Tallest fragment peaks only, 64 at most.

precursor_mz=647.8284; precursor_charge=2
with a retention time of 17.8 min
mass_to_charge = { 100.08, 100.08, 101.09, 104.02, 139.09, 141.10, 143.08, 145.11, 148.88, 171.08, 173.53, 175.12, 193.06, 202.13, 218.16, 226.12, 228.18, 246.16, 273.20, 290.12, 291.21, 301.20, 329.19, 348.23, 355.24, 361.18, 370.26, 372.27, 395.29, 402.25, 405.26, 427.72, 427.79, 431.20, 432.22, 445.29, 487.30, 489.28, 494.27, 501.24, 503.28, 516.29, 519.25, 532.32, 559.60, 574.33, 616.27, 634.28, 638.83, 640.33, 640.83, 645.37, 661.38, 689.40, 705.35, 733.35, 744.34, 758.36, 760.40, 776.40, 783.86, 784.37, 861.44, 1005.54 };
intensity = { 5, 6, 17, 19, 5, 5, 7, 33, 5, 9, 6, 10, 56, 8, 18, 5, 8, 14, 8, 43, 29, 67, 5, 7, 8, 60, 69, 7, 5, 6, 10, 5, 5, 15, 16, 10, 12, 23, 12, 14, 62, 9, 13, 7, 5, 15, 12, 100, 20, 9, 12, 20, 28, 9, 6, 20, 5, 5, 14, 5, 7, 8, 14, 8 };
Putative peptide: [+144.1021]-TDASDVK[+144.1021]PC[+71.0371]
Chance of being right: 90%
Competing matches: none found
Explained intensity: 59%
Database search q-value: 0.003
Source protein: Beta-2-glycoprotein 1 (APOH, P02749)
Residues: 337-345
Protein's organism: Homo sapiens
Precursor neutral mass: 1293.642 Da
Order not fixed by the main ion series: none
Fragment annotation: 145.11 is whole tag, 193.06 is y1, 218.16 is a1, 246.16 is b1, 290.12 is y2, 361.18 is b2, 370.26 is int(K[+144.1021]P), 372.27 is int(VK[+144.1021]), 432.22 is b3, 487.30 is int(DVK[+144.1021]), 494.27 is b7-H2O²⁺, 501.24 is b4-H2O, 503.28 is b7²⁺, 519.25 is b4, 574.33 is int(SDVK[+144.1021]), 616.27 is b5-H2O, 634.28 is b5, 638.83 is prec-H2O²⁺, 661.38 is y4, 705.35 is a6, 733.35 is b6, 776.40 is y5, 1005.54 is b7

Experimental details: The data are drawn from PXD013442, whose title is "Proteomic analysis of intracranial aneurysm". Taxon: Homo sapiens. Experimental condition: material: brain vessel tissue; groups in itraq mix: control and three intracranial aneurysm subgroups (pooled). Cleavage enzyme: trypsin. Fragmentation by HCD; spectra measured on LTQ Orbitrap.